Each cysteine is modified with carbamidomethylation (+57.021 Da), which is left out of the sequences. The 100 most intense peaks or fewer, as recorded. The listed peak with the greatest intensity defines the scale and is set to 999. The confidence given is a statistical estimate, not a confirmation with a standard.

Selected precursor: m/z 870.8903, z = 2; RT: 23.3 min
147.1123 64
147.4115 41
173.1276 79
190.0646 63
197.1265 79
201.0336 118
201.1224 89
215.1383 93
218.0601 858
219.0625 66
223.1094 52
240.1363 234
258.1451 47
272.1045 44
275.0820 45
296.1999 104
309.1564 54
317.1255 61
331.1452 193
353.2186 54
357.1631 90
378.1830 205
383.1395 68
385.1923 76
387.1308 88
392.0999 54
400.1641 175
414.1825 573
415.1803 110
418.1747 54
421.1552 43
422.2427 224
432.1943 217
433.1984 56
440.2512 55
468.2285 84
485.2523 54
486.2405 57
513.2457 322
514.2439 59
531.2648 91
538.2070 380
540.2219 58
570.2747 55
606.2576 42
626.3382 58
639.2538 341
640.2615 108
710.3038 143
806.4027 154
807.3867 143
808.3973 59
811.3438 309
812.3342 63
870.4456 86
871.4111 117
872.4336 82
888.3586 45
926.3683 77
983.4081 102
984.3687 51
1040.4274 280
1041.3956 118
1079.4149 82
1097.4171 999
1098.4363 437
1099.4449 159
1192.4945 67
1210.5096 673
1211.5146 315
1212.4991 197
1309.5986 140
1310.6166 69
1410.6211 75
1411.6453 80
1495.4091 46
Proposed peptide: GCITVIGGGDTATCCAK (confident)
Calculated mass: 1739.7641 Da
Error: +1.1 ppm
Share of listed intensity explained: 62%
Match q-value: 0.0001
From protein: Phosphoglycerate kinase 2 (PGK2, P07205)
Protein positions: 366-382
Species: Homo sapiens
Ions assigned: 1097.4171 (y11) | 218.0601 (b2) | 1210.5096 (y12) | 414.1825 (b4-H2O) | 538.2070 (y4) | 639.2538 (y5) | 513.2457 (b5-H2O) | 1211.5146 (y12 13C) | 811.3438 (y7) | 1040.4274 (y10) | 432.1943 (b4) | 378.1830 (y3) | 331.1452 (b3) | 710.3038 (y6) | 1309.5986 (y13) | 640.2615 (y5 13C) | 983.4081 (y9) | 215.1383 (int IT) | 531.2648 (b5) | 201.1224 (y2-NH3) | 1079.4149 (y11-H2O) | 926.3683 (y8) | 1410.6211 (y14) | 1192.4945 (y12-H2O) | 219.0625 (b2 13C) | 147.1123 (y1) | 190.0646 (a2) | 626.3382 (b6-H2O) | 540.2219 (y11-H2O²⁺) | 433.1984 (b4 13C)

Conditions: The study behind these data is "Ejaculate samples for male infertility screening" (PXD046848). Taxon: Homo sapiens. Sample conditions: material: seminal plasma; clinical group: healthy normozoospermic fertile. Proteins were subjected to digestion with trypsin. For these measurements the instrument was Q Exactive HF.